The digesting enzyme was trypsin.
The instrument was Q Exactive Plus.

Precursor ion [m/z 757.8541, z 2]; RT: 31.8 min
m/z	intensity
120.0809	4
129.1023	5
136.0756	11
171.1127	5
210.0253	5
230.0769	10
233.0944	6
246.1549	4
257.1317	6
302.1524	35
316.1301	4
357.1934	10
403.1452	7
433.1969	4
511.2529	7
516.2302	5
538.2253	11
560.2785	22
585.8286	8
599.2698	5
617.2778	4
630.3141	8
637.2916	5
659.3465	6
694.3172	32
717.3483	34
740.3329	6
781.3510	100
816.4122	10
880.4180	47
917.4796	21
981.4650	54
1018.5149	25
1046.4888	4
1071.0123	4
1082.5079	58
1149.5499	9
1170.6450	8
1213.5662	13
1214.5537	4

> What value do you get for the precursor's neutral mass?
By the relation M = (m/z − 1.00728) × 2, M is 1513.694 Da.

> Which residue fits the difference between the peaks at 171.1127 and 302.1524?
Observed 131.0397, residue mass 131.0405, matched to methionine (M).

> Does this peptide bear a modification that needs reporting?
Yes (oxidation on M12).

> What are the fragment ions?
538.2253 [y4] | 637.2916 [y5 +V] | 694.3172 [y6 +G] | 781.3510 [y7 +S] | 880.4180 [y8 +V] | 981.4650 [y9 +T] | 1082.5079 [y10 +T] | 1213.5662 [y11 +M] | 171.1127 [b2 +LG] | 302.1524 [b3 +M] | 433.1969 [b4 +M] | 717.3483 [y7-CH4SO] | 1018.5149 [y10-CH4SO] | 1149.5499 [y11-CH4SO] | 516.2302 [b5-H2O] | 617.2778 [b6-H2O] | 233.0944 [int. MT]

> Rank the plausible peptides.
LGMMTTVSGVEM(+15.99)SR [99%]

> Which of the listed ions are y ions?
y4, y5, y6, y7, y8, y9, y10 and y11.